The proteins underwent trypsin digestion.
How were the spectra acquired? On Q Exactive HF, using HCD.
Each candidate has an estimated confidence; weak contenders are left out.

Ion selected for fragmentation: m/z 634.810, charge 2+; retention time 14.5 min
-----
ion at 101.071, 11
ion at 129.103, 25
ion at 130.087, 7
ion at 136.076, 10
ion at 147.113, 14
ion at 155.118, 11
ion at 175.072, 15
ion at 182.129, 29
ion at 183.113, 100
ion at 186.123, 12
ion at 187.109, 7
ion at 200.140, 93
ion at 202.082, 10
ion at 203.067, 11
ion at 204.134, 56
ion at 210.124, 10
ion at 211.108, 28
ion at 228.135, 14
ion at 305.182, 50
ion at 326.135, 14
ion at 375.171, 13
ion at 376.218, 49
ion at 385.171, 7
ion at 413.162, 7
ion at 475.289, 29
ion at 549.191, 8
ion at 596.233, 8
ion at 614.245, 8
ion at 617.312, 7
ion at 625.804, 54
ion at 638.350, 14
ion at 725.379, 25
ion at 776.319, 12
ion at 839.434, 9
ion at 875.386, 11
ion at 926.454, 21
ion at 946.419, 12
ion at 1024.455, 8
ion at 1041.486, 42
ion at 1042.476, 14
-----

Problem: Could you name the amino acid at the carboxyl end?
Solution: Lysine, written K.

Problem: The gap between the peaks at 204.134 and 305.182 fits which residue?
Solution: Gap of 101.048 observed, consistent with residue mass 101.048 for threonine (T).

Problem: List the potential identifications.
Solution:
- QVDSNSYVATGK, firm

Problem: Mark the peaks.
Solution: [(101.071, "a1"), (129.103, "y1-H2O"), (130.087, "y1-NH3"), (136.076, "Y immonium"), (147.113, "y1"), (175.072, "internal DS-CO"), (186.123, "y2-H2O"), (187.109, "y2-NH3"), (200.140, "a2"), (202.082, "internal SN"), (203.067, "internal DS"), (204.134, "y2"), (210.124, "b2-H2O"), (211.108, "b2-NH3"), (228.135, "b2"), (305.182, "y3"), (326.135, "b3-NH3"), (376.218, "y4"), (413.162, "b4-NH3"), (475.289, "y5"), (614.245, "b6-NH3"), (625.804, "precursor-H2O^2"), (638.350, "y6"), (725.379, "y7"), (776.319, "b7-H2O"), (839.434, "y8"), (875.386, "b8-H2O"), (926.454, "y9"), (946.419, "b9-H2O"), (1024.455, "y10-NH3"), (1041.486, "y10")]

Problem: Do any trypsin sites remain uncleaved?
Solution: It has none.

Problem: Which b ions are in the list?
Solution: b2.

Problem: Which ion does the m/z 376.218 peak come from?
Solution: The identity of the m/z 376.218 peak is y4: the last 4 residues (ATGK), charge 1+.

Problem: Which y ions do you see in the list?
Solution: y1, y2, y3, y4, y5, y6, y7, y8, y9 and y10.